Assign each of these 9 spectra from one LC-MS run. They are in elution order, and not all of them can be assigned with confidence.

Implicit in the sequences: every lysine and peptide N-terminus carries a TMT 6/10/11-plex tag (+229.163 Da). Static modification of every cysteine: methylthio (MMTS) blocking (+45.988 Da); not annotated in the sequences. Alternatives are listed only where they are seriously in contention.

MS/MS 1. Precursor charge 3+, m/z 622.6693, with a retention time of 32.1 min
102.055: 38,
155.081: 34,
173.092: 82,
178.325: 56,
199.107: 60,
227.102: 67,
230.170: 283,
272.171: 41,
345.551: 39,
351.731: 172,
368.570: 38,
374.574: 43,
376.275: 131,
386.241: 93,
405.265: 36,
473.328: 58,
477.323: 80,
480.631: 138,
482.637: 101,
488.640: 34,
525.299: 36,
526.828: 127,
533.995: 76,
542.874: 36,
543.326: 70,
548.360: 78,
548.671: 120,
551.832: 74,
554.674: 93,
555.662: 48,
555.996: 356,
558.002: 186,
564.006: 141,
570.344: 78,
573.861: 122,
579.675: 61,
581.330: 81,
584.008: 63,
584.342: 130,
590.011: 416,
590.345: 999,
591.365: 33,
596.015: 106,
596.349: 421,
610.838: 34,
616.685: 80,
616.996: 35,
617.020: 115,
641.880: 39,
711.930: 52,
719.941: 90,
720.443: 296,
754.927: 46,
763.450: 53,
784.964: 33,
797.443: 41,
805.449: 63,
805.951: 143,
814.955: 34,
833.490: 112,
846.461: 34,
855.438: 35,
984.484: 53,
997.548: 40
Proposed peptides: {"KDS(+79.97)FSSQATK": "good"}
Matched intensity: 20%
From protein: WD repeat-containing protein 91 (Wdr91, Q7TMQ7)
Neutral mass: 1864.986 Da
Residues the ladder does not order: K1-D2, F4-S5, S6-Q7
Explained peaks: p-H3PO4+++ = 590.011, tag ion = 230.170, b2++ = 351.731, y1 = 376.275, b3-H3PO4++ = 386.241, y2 = 477.323, y3 = 548.360, y5 = 763.450, y7 = 997.548, p-NH3+++ = 616.996, b7-H3PO4++ = 610.838

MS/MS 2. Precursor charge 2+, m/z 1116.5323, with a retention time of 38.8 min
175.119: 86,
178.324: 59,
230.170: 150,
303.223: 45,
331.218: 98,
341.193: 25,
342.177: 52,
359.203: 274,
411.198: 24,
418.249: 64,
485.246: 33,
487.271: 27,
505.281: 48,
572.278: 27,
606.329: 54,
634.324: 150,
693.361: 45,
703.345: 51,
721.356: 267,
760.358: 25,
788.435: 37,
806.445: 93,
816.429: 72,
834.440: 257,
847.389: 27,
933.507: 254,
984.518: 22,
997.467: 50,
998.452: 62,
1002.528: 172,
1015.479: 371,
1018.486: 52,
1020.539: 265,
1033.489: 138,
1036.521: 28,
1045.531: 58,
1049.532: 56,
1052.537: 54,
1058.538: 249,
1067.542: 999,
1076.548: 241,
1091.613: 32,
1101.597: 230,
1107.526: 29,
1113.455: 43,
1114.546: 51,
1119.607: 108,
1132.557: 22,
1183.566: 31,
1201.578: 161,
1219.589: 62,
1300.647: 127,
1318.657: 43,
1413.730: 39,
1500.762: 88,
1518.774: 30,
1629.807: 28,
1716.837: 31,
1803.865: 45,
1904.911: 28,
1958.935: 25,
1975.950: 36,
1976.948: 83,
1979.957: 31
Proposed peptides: {"TSSESIVSVPASSTSGS(+79.97)PSR": "firm"}
Matched intensity: 77%
From protein: Actin-binding LIM protein 2 (Ablim2, Q8BL65)
Neutral mass: 2231.050 Da
Residues the ladder does not order: P10-S17, P18-S19
Explained peaks: p-H3PO4++ = 1067.542, y11-H3PO4 = 1015.479, y3 = 359.203, b5 = 721.356, b8 = 1020.539, b6 = 834.440, b7 = 933.507, b9-H2O = 1101.597, b8-H2O = 1002.528, y13-H3PO4 = 1201.578, tag ion = 230.170, b4 = 634.324, y14-H3PO4 = 1300.647, b9 = 1119.607, b1 = 331.218, a6 = 806.445, y16-H3PO4 = 1500.762, y1 = 175.119, b6-H2O = 816.429, b2 = 418.249, a4 = 606.329, y3-NH3 = 342.177, y12-H3PO4 = 1114.546, b5-H2O = 703.345, b3 = 505.281, a5 = 693.361, a1 = 303.223, y19-H3PO4 = 1803.865, y11 = 1113.455, y15-H3PO4 = 1413.730, y5-H3PO4 = 485.246, a9 = 1091.613, y18-H3PO4 = 1716.837, p-H2O++ = 1107.526, y17-H3PO4 = 1629.807, y6-H3PO4 = 572.278, y9-H3PO4 = 847.389, b3-H2O = 487.271, y3-H2O = 341.193, y8-H3PO4 = 760.358

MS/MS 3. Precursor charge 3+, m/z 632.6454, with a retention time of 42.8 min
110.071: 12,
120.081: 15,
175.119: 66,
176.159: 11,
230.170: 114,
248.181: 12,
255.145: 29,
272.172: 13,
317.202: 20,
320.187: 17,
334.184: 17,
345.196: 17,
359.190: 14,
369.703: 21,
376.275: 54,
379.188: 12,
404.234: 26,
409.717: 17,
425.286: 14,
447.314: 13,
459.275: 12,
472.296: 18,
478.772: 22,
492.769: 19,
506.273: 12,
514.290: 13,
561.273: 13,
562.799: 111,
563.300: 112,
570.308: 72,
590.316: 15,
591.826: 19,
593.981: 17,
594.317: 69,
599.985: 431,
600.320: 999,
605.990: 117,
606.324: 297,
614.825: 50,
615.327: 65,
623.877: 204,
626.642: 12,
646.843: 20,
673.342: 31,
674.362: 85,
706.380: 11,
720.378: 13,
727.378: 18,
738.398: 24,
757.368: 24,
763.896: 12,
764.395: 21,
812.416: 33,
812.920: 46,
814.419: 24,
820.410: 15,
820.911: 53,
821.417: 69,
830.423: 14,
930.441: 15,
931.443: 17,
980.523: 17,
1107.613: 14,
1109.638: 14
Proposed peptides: {"DSERGPLAS(+79.97)PAFSPR": "firm"}
Matched intensity: 35%
From protein: SH3 and multiple ankyrin repeat domains protein 3 (Shank3, Q4ACU6)
Neutral mass: 1894.914 Da
Residues the ladder does not order: S2-E3, G5-L7, A8-S9, P10-A11, F12-S13
Explained peaks: p-H3PO4+++ = 599.985, tag ion = 230.170, b9-H3PO4++ iso1 = 563.300, b9-H3PO4++ = 562.799, y6 = 674.362, y1 = 175.119, b14-H3PO4++ iso1 = 812.920, b14-H3PO4++ = 812.416, y2-NH3 = 255.145, a2 = 404.234, b5-NH3 = 757.368, y8-H3PO4 = 814.419, b13-H3PO4++ iso1 = 764.395, a1 = 317.202, b11-H3PO4++ = 646.843, b7++ = 492.769, y14-H3PO4++ = 727.378, b1 = 345.196, immonium F = 120.081, b4++ = 359.190, b12-H3PO4++ = 720.378, b3 = 561.273, y2 = 272.172, b5-NH3++ = 379.188, b13-H3PO4++ = 763.896, y4 = 506.273, p-H2O+++ = 626.642

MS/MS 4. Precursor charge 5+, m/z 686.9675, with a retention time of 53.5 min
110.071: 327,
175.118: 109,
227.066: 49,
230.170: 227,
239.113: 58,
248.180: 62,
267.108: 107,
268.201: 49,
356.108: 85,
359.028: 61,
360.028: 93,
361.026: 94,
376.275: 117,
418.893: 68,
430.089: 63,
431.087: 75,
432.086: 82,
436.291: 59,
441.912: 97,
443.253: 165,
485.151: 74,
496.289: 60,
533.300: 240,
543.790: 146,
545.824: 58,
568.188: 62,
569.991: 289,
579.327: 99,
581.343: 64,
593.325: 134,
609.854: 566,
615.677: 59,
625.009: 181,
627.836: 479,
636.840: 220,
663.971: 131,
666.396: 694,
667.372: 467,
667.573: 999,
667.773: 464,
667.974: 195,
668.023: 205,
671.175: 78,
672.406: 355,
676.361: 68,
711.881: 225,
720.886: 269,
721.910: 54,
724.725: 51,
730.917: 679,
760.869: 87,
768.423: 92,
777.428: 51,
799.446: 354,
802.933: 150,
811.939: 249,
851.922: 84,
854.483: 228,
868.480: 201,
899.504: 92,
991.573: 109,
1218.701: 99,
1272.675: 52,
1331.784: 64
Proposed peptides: {"SVRPTDSNVS(+79.97)PAISIHEIGAVGATKTER": "good"}
Matched intensity: 69%
From protein: Phosphorylase b kinase regulatory subunit alpha, skeletal muscle isoform (Phka1, P18826)
Neutral mass: 3429.801 Da
Residues the ladder does not order: S1-D6, S7-N8, S10-A12, S14-I15, G22-E27
Explained peaks: p-H3PO4^5 iso1 = 667.573, y11++ = 666.396, y12++ = 730.917, y10++ = 609.854, b10-H3PO4++ = 627.836, p-H3PO4^5 = 667.372, p-H3PO4^5 iso2 = 667.773, y13++ = 799.446, immonium H = 110.071, b14-H3PO4++ = 811.939, y13+++ = 533.300, tag ion = 230.170, b12-H3PO4++ = 711.881, b6-NH3 = 868.480, p-H3PO4^5 iso3 = 667.974, b6++ = 443.253, b8++ = 543.790, b9++ = 593.325, y1 = 175.118, y7 = 991.573, int. HE = 267.108, y10 = 1218.701, y15++ = 899.504, b13-H3PO4++ = 768.423, b12++ = 760.869, b14-H2O++ = 851.922, b11-H3PO4++ = 676.361, y11 = 1331.784, y9++ = 581.343, y7++ = 496.289, y8++ = 545.824, int. HE-CO = 239.113, y12-H2O++ = 721.910

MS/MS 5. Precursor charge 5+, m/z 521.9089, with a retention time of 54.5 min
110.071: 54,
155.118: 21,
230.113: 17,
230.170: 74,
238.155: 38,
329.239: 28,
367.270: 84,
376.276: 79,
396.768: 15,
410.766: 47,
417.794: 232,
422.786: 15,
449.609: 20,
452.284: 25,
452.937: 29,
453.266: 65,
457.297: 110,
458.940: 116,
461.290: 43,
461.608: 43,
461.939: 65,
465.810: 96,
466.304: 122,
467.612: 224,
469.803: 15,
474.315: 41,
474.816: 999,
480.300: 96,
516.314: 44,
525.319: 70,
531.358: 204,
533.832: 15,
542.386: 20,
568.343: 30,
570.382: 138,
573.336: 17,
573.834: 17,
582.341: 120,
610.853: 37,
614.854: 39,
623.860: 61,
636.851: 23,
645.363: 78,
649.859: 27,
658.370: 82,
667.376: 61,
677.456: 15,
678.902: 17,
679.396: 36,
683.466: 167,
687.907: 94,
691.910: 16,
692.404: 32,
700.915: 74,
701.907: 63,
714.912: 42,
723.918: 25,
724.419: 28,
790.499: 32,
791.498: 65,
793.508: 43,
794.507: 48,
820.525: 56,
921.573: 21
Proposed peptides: {"VQLLHTQNT(+79.97)SLINTKK": "tentative", "VQLLHTQNTS(+79.97)LINTKK": "speculative"}
Neutral mass: 2604.508 Da
Explained peaks for the first candidate: y4++ = 474.816, y3++ = 417.794, y5++ = 531.358, b4 = 683.466, b3 = 570.382, y4-NH3++ = 466.304, b8++ = 582.341, b2 = 457.297, y4-H2O++ = 465.810, y2++ = 367.270, y1 = 376.276, tag ion = 230.170, b7++ = 525.319, b10-H3PO4++ = 667.376, b9-H3PO4++ = 623.860, b5 = 820.525, immonium H = 110.071, b5++ = 410.766, b7-H2O++ = 516.314, b6++ = 461.290, b11-H3PO4++ iso1 = 724.419, b1 = 329.239, b11-H3PO4++ = 723.918, b6-H2O++ = 452.284, b6 = 921.573, a3 = 542.386, int. TQ = 230.113, b8-H2O++ iso1 = 573.834, b8-H2O++ = 573.336

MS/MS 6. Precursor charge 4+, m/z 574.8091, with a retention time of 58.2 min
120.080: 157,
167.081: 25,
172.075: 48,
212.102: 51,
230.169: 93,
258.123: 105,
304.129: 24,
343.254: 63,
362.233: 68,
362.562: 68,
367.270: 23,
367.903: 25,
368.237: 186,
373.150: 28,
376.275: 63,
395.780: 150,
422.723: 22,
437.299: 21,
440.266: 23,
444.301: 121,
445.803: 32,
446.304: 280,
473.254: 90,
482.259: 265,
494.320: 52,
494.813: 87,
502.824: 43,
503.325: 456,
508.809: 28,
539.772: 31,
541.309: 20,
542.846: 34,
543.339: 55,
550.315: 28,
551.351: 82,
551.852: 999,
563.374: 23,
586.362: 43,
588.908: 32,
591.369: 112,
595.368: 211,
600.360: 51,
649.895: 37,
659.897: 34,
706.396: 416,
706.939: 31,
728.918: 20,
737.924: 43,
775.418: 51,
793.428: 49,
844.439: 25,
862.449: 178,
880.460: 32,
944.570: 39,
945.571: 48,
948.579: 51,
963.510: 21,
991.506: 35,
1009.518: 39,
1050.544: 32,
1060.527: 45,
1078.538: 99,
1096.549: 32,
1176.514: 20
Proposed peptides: {"LTFDSSFS(+79.97)PNTGKK": "good", "LTFDSSFSPNT(+79.97)GKK": "speculative"}
Matched intensity: 68%
From protein: Non-selective voltage-gated ion channel VDAC1 (Vdac1, Q60932)
Neutral mass: 2295.207 Da
Residues the ladder does not order: F7-S8
Explained peaks for the first candidate: y6++ = 551.852, y5++ = 503.325, b4 = 706.396, y4++ = 446.304, y6+++ = 368.237, b6-H2O = 862.449, immonium F = 120.080, y3++ = 395.780, b2 = 444.301, b3 = 591.369, tag ion = 230.169, y5-NH3++ = 494.813, y1 = 376.275, b1 = 343.254, y6-NH3++ = 543.339, y5-H2O++ = 494.320, int. PN = 212.102, b5-H2O = 775.418, b5 = 793.428, y7-H3PO4++ = 586.362, b7-H2O = 1009.518, y8-H3PO4++ = 659.897, y6-H2O++ = 542.846, b8-H3PO4 = 1096.549, b6 = 880.460, p-H3PO4++++ = 550.315, a3 = 563.374, y2++ = 367.270, y4-H2O++ = 437.299, b8-H2O = 1176.514

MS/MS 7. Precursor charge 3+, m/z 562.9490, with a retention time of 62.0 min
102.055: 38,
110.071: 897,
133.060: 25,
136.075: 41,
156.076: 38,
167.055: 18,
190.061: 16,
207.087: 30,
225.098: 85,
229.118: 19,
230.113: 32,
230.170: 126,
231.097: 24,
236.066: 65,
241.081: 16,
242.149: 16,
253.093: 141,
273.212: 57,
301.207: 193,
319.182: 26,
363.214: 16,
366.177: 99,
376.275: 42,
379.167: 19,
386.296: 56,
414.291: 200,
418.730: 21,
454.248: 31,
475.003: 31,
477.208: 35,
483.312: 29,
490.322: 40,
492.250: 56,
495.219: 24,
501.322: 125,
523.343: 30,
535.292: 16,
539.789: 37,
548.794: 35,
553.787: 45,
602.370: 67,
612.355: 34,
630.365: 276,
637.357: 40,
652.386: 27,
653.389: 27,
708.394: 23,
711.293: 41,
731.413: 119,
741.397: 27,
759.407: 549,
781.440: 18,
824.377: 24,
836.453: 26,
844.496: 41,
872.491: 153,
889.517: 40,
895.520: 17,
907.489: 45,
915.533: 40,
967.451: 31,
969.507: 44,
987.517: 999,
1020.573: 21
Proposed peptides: {"LFM(+15.99)AQALQEYNN": "good"}
Matched intensity: 8%
Neutral mass: 1685.825 Da
Residues the ladder does not order: L1-F2, Q8-N11
Explained peaks: tag ion = 230.170, b6 = 907.489, immonium Y = 136.075, b2 = 490.322, b3 = 637.357, immonium E = 102.055, b5 = 836.453, y1 = 133.060, b4 = 708.394, b7 = 1020.573

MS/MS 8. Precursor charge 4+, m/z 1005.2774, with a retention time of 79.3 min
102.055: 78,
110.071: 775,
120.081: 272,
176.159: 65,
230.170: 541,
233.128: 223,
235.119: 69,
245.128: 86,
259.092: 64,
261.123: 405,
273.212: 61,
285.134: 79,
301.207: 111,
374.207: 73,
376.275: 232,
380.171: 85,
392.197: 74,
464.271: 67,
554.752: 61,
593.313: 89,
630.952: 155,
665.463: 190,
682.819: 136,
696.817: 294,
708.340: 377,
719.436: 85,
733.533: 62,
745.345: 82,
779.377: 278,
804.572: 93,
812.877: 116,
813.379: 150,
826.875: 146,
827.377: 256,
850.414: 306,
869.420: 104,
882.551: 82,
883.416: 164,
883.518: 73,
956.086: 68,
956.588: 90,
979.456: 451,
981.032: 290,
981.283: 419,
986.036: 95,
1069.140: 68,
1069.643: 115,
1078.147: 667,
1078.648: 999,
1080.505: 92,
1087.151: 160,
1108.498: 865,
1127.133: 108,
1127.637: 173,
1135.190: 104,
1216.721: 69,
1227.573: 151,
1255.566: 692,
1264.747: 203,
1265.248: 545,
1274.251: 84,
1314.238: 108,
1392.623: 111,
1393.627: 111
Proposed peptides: {"AYEDAAEEFHPYIPFFATFDS(+79.97)KVAKK": "firm"}
Matched intensity: 82%
From protein: Calsequestrin-1 (Casq1, O09165)
Neutral mass: 4017.080 Da
Residues the ladder does not order: P14-S21, K22-V23
Explained peaks: y13-H3PO4++ iso1 = 1078.648, b8 = 1108.498, immonium H = 110.071, b9 = 1255.566, y13-H3PO4++ = 1078.147, y16-H3PO4++ iso1 = 1265.248, tag ion = 230.170, b7 = 979.456, int. PY = 261.123, b4 = 708.340, b6 = 850.414, b10++ = 696.817, b5 = 779.377, immonium F = 120.081, b12++ iso1 = 827.377, y1 = 376.275, int. PY-CO = 233.128, y16-H3PO4++ = 1264.747, y6-H3PO4++ = 665.463, y13++ iso1 = 1127.637, b13++ = 883.416, y5++ = 630.952, a9 = 1227.573, b12++ = 826.875, b10 iso1 = 1393.627, b1 = 301.207, b10 = 1392.623, y13++ = 1127.133, y3 = 804.572, a8 = 1080.505, y11-H3PO4++ iso1 = 956.588, b3 = 593.313, int. PF = 245.128, b11++ = 745.345, y10-H3PO4++ = 882.551, int. FH = 285.134, immonium E = 102.055, int. PFF = 392.197, int. PYI = 374.207, int. HP = 235.119, y11-H3PO4++ = 956.086, b2 = 464.271, int. EE = 259.092, y2 = 733.533, a1 = 273.212

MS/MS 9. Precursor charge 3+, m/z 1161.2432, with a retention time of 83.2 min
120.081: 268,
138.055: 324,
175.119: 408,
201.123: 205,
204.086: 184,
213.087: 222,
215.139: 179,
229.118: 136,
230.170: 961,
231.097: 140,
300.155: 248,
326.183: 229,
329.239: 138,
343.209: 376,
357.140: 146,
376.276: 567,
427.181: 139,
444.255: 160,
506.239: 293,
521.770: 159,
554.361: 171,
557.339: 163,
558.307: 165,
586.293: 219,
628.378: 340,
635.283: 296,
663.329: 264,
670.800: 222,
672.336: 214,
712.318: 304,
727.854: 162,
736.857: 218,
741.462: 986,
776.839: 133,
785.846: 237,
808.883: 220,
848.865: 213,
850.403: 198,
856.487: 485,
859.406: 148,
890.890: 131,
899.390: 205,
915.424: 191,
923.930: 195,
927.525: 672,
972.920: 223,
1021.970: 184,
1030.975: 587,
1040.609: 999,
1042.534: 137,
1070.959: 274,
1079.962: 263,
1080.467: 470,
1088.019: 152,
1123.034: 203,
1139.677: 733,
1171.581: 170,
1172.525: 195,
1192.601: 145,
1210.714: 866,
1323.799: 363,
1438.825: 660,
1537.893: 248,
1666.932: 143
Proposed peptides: {"VRS(+79.97)TEEEEATESGTEVDLAVLADLALTPAR": "good", "VRST(+79.97)EEEEATESGTEVDLAVLADLALTPAR": "speculative"}
Matched intensity: 82%
Neutral mass: 3480.708 Da
Residues the ladder does not order: R2-E6, T10-E11, S12-T14, P28-A29
Explained peaks for the first candidate: y10 = 1040.609, y7 = 741.462, tag ion = 230.170, y12 = 1210.714, y11 = 1139.677, y9 = 927.525, y14 = 1438.825, b17-H3PO4++ = 1030.975, y8 = 856.487, b17++ iso1 = 1080.467, y1 = 175.119, y3 = 343.209, y13 = 1323.799, y6 = 628.378, b10-H2O++ = 712.318, b8++ = 635.283, b6++ = 506.239, b17-H2O++ = 1070.959, b17++ = 1079.962, y15 = 1537.893, int. DLA = 300.155, b11++ = 785.846, y3-NH3 = 326.183, b15++ = 972.920, int. TE-H2O = 213.087, b9++ = 670.800, b13-H3PO4++ = 808.883, b8-H3PO4++ = 586.293, b11-H3PO4++ = 736.857, b10-H3PO4++ = 672.336, b13-H2O++ = 848.865, int. EV-CO = 201.123, b14-H2O++ = 899.390, b19-H3PO4++ = 1123.034, b15-H3PO4++ = 923.930, int. LT = 215.139, b3-H3PO4 = 554.361, b8-H3PO4 = 1171.581, y5 = 557.339, y4 = 444.255, b7-H3PO4++ = 521.770, b14-H3PO4++ = 859.406, y16 = 1666.932, int. TE = 231.097, b1 = 329.239, b7-H3PO4 = 1042.534, int. EV = 229.118, b11-H2O++ = 776.839

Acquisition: This one is from Mus musculus. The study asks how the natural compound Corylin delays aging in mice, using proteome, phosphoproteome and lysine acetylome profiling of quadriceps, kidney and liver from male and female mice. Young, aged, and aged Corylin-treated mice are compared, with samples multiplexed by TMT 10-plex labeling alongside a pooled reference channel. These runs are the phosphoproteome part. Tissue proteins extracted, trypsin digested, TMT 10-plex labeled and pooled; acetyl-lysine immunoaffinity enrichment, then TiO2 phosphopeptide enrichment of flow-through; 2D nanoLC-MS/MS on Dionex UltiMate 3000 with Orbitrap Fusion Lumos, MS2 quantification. Sample conditions: strain: C57BL/6J; material: quadriceps muscle; extract: TiO2 phosphopeptide enrichment (acetyl-lysine flow-through); sex: female; mixed groups: young, aged, aged + Corylin, pooled reference. The sample was digested using trypsin. MS instrument: Orbitrap Fusion Lumos.